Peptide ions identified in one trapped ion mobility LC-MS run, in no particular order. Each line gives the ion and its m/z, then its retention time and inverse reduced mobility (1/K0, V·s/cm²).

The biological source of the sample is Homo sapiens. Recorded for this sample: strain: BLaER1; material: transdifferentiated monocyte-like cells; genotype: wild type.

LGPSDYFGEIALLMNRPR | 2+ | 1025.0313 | 88.7 min | 1.214
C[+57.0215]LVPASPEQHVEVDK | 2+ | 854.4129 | 33.9 min | 1.055
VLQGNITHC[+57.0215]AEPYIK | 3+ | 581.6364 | 39.6 min | 0.882
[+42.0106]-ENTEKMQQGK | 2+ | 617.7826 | 6.9 min | 0.896
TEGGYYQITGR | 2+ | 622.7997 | 27.7 min | 0.893
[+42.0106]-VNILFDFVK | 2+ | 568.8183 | 94.6 min | 0.893
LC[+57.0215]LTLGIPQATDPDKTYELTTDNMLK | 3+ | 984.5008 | 83.7 min | 1.006
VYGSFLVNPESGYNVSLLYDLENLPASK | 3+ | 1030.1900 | 92.3 min | 1.057
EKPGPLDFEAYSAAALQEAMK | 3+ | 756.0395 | 84.9 min | 0.913
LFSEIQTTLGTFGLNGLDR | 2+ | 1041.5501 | 89.2 min | 1.215
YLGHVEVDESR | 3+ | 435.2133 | 18.8 min | 0.743
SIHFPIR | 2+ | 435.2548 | 30.9 min | 0.818
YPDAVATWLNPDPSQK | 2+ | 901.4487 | 72.6 min | 1.075
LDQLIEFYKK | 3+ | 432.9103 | 51.9 min | 0.740
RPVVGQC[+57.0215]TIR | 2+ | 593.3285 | 10.4 min | 0.897
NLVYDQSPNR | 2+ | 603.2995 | 19.4 min | 0.885
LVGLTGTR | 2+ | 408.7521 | 22.4 min | 0.759
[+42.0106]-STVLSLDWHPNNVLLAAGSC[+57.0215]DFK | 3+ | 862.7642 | 87.0 min | 0.963
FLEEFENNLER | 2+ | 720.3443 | 66.3 min | 0.965
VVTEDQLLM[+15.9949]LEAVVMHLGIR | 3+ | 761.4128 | 93.0 min | 0.985
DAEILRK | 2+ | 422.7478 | 8.6 min | 0.763
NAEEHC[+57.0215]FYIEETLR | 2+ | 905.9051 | 50.3 min | 1.117
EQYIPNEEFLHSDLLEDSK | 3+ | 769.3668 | 72.7 min | 0.912
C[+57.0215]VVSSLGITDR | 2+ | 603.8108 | 42.8 min | 0.899
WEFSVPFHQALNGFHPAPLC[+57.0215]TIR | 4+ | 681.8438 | 83.9 min | 0.953
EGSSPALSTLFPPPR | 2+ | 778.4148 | 69.7 min | 1.015
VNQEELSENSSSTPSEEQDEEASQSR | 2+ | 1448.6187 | 25.4 min | 1.319
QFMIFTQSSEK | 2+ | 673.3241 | 56.8 min | 0.937
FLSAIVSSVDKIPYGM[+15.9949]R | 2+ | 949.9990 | 73.6 min | 1.201
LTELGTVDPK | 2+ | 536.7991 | 28.6 min | 0.865
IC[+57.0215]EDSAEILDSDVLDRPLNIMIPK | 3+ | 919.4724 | 86.5 min | 1.038
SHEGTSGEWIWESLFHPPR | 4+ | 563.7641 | 82.7 min | 0.799
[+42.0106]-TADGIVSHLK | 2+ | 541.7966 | 33.0 min | 0.896
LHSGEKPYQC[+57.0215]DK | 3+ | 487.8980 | 3.0 min | 0.763
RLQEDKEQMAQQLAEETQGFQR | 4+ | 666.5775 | 55.3 min | 0.882
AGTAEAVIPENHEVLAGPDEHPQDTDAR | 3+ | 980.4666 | 42.1 min | 1.058
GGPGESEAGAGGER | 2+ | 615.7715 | 19.8 min | 0.919
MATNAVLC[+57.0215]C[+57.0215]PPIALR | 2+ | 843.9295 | 68.2 min | 1.058
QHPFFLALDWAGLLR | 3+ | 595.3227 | 91.2 min | 0.806
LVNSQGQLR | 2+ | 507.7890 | 10.5 min | 0.837
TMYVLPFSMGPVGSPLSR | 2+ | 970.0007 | 87.4 min | 1.099
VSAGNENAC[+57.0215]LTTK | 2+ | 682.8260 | 13.1 min | 0.935
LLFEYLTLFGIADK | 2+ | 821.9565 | 94.9 min | 1.062
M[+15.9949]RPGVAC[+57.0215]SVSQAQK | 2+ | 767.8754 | 8.1 min | 1.024
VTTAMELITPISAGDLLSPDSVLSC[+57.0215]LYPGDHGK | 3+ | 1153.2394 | 93.4 min | 1.088
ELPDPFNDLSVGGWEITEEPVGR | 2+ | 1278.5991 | 90.2 min | 1.277
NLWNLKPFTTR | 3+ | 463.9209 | 66.9 min | 0.767
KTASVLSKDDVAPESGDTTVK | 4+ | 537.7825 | 22.4 min | 0.863
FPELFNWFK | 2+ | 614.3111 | 89.5 min | 0.895
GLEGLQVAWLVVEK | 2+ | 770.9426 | 87.2 min | 1.082
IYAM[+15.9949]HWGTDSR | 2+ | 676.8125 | 19.0 min | 0.960
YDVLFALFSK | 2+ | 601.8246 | 88.9 min | 0.901
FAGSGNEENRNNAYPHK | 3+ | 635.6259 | 7.5 min | 0.895
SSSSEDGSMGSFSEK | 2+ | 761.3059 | 18.3 min | 0.963
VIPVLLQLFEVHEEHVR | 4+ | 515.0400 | 85.4 min | 0.809
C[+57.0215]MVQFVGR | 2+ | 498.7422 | 37.2 min | 0.824
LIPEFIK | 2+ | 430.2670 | 56.5 min | 0.779
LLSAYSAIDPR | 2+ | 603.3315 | 50.1 min | 0.925
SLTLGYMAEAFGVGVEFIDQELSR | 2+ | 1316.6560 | 95.4 min | 1.347
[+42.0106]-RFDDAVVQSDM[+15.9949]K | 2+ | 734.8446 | 29.0 min | 0.987
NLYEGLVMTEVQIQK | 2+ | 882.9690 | 76.4 min | 1.093
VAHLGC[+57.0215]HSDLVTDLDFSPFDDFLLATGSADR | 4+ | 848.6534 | 90.0 min | 0.871
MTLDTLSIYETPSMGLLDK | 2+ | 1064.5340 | 86.4 min | 1.220
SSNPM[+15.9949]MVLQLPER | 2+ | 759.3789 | 59.0 min | 0.987
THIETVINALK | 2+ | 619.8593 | 46.5 min | 0.945
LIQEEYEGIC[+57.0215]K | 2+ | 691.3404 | 37.2 min | 0.947
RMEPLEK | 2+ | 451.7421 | 7.4 min | 0.819
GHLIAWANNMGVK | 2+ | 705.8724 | 48.5 min | 0.972